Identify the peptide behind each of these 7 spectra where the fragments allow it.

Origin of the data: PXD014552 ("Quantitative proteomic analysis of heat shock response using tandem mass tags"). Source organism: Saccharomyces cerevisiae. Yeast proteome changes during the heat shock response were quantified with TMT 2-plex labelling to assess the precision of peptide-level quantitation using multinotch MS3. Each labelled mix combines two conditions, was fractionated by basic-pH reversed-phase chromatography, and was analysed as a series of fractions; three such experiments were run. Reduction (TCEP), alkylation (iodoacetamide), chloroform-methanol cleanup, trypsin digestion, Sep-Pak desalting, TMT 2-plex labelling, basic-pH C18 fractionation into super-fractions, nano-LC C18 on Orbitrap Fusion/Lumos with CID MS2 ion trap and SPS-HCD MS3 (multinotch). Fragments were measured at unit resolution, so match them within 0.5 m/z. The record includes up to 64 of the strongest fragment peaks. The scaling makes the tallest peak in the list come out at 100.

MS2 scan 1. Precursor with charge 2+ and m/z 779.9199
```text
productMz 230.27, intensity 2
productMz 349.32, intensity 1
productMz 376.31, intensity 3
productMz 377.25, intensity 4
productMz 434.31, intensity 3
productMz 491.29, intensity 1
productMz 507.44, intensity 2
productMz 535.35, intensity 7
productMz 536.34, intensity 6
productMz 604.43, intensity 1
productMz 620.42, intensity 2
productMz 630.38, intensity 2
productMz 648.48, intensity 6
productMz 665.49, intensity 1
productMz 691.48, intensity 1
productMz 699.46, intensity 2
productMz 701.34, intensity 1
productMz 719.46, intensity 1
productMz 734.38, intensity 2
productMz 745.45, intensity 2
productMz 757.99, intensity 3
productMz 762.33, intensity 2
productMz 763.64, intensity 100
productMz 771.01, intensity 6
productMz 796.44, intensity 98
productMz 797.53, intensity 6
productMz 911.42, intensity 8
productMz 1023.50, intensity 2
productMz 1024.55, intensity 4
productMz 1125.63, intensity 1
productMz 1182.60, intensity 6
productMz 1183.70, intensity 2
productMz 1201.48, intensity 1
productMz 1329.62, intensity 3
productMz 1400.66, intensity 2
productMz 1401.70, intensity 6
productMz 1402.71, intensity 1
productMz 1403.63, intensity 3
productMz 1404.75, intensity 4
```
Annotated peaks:
ion	m/z
y1	376.31
y2	536.34
y3	699.46
y4	796.44
y5	911.42
y6	1024.55
y8	1182.60
b1	377.25
b2	434.31
b3	535.35
b4	648.48
b5	763.64
b4-H2O	630.38
b5-H2O	745.45
a1	349.32
p-H2O++	771.01
y4 13C	797.53
Possible peptides:
  (+229.16)-FGTIDPYC(+57.02)K(+229.16) 0.99

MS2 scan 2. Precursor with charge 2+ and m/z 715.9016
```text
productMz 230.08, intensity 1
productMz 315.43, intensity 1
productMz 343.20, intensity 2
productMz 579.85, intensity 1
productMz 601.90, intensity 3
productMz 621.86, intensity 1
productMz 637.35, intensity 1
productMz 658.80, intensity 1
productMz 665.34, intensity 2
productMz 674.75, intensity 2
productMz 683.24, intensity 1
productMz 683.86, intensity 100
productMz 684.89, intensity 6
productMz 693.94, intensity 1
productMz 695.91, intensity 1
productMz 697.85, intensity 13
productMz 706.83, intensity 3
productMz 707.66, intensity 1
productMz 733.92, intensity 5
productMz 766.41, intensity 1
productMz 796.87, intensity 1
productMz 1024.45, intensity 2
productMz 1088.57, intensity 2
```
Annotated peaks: -
Possible peptides: unknown

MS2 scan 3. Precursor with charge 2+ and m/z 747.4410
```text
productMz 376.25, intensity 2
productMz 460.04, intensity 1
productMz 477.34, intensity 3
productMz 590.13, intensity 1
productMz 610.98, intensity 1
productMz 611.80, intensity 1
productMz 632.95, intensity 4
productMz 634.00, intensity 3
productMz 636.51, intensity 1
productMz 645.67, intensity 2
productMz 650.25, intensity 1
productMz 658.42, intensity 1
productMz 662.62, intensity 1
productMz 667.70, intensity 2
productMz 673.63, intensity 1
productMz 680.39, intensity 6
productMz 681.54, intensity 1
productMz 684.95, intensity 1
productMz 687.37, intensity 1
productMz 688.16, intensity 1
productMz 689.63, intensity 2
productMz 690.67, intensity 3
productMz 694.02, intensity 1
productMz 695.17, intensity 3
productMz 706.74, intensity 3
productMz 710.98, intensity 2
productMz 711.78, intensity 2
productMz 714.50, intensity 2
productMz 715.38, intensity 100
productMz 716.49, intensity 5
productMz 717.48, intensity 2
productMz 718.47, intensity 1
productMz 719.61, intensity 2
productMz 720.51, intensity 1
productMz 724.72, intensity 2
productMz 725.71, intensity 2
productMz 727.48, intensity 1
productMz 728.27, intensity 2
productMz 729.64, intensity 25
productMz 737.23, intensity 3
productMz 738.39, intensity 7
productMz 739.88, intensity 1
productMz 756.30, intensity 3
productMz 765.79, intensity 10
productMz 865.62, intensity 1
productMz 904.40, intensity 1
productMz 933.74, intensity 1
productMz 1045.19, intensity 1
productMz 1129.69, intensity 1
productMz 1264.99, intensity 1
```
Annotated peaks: -
Possible peptides: unassigned

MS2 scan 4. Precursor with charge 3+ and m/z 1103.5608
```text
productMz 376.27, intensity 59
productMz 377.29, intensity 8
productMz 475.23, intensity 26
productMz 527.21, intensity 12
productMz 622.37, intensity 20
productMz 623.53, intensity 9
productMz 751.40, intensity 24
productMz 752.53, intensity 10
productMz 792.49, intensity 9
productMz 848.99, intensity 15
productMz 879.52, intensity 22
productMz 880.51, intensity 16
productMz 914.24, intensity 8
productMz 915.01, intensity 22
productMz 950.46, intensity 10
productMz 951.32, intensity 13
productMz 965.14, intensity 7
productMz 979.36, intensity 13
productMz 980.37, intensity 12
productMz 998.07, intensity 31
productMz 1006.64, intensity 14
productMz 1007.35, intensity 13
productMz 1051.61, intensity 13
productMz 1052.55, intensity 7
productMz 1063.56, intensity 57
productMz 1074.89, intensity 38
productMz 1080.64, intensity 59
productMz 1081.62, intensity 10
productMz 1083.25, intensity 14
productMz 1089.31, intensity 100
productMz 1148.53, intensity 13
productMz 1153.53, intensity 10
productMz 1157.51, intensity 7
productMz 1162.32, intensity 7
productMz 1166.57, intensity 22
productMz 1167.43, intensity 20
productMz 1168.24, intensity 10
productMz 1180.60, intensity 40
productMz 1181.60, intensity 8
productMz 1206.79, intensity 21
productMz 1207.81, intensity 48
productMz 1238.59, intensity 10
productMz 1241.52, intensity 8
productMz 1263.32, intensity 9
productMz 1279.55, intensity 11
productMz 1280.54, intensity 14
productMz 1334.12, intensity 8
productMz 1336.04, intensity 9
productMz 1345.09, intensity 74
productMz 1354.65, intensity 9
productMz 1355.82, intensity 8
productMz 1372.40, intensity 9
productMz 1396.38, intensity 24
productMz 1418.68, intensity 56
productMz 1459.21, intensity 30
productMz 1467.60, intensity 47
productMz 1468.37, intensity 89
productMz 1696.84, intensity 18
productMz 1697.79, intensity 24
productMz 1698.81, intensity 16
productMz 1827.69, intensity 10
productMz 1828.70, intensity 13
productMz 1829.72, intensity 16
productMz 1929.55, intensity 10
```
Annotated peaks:
ion	m/z
y1	376.27
y2	475.23
y3	622.37
y4	751.40
y5	879.52
y6	950.46
y7	1051.61
y8	1166.57
b3	527.21
b6	979.36
b8	1153.53
b12++	792.49
b13	1696.84
b13++	848.99
b14	1827.69
b14++	914.24
b15++	965.14
b24++	1467.60
y8-H2O	1148.53
y19-NH3++	1157.51
b16-H2O++	1006.64
b20-H2O++	1206.79
y20-NH3++ or y20-H2O++	1238.59
b21++ or y9	1279.55
y1 13C	377.29
y3 13C	623.53
y4 13C	752.53
y5 13C	880.51
y7 13C	1052.55
y8 13C	1167.43
b14 13C	1828.70
Possible peptides:
  (+229.16)-ALIC(+57.02)EYSSSLDDIMTTLDTAQEFVK(+229.16) 0.99

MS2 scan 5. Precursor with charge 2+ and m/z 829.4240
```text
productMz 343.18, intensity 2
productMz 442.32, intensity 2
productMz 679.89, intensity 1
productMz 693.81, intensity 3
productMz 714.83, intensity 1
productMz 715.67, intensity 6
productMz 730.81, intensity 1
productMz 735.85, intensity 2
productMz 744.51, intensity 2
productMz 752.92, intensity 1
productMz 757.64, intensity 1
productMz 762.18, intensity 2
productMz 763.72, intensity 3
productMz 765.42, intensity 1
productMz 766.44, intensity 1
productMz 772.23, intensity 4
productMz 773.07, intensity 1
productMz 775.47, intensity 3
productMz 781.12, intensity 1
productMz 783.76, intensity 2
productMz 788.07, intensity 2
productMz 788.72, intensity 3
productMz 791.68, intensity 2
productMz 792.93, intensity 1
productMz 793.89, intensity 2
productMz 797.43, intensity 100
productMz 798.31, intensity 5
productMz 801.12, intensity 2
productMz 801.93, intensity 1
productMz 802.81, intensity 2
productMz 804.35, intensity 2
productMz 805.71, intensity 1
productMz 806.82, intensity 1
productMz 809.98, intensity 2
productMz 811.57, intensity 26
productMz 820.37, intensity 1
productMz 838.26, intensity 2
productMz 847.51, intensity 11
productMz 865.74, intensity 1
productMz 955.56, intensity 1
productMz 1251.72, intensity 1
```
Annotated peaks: -
Possible peptides: none found

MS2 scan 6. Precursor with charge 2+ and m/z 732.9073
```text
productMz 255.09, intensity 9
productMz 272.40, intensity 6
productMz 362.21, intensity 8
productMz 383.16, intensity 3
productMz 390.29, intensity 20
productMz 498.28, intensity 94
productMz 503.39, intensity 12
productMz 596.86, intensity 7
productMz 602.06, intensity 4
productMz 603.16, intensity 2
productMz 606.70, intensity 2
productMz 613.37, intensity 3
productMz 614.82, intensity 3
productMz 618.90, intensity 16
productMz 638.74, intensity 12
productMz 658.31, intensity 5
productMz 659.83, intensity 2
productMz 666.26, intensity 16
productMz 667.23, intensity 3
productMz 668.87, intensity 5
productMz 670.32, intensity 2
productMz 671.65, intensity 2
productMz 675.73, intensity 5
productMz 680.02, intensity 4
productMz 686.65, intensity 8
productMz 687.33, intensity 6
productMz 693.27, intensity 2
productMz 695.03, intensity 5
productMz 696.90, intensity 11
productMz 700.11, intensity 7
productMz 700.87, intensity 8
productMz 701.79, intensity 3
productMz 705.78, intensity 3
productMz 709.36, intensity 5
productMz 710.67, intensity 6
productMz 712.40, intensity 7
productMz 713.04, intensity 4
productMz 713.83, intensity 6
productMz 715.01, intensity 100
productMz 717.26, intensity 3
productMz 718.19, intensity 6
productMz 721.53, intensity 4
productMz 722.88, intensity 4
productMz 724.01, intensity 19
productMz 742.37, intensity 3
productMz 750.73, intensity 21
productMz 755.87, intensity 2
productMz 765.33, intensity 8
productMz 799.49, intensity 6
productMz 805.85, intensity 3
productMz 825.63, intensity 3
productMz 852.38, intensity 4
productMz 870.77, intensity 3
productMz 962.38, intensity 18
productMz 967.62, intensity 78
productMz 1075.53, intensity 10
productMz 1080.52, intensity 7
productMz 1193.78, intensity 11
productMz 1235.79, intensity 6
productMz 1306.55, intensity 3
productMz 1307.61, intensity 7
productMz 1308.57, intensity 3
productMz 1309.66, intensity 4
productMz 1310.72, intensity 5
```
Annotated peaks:
ion	m/z
y4	498.28
y5	613.37
y7	799.49
y8	962.38
y9	1075.53
b1	390.29
b2	503.39
b3	666.26
b4	765.33
b5	852.38
b6	967.62
b7	1080.52
b8	1193.78
y2-NH3	255.09
a1	362.21
p-H2O++	724.01
b3 13C	667.23
Possible peptides:
  (+229.16)-C(+57.02)IYVSDILPR 0.99

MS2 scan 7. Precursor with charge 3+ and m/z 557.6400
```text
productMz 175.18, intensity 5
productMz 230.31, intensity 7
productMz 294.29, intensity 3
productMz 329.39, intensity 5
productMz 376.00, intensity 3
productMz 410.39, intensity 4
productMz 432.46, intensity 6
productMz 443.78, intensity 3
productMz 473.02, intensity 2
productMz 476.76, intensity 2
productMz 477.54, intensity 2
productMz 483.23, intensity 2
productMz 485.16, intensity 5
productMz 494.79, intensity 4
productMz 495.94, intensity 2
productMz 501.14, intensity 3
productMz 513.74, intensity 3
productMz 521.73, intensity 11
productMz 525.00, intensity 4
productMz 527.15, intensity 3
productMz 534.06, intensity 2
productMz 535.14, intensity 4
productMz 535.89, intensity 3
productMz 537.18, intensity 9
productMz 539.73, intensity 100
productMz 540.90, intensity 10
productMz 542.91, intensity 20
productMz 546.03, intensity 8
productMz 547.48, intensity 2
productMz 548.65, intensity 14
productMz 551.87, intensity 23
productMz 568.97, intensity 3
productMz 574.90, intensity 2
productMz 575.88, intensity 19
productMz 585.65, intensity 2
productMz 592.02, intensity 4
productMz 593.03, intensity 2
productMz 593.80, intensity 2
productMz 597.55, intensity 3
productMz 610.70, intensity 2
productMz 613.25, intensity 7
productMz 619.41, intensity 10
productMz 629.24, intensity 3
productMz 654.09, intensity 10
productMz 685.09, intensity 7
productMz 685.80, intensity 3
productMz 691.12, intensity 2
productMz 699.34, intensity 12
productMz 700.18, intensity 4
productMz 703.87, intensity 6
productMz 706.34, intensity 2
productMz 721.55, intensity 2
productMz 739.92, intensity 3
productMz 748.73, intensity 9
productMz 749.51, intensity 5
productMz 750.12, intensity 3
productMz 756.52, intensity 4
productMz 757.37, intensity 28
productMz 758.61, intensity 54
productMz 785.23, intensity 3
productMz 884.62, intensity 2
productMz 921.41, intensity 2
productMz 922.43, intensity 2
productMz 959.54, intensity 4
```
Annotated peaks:
ion	m/z
y1	175.18
y4	535.14
y6	706.34
y8	921.41
y9++	542.91
b6++	568.97
b7++	619.41
b8++	699.34
b9++	748.73
p-H2O+++	551.87
Possible peptides:
  (+229.16)-K(+229.16)YNTNGTC(+57.02)VR 0.99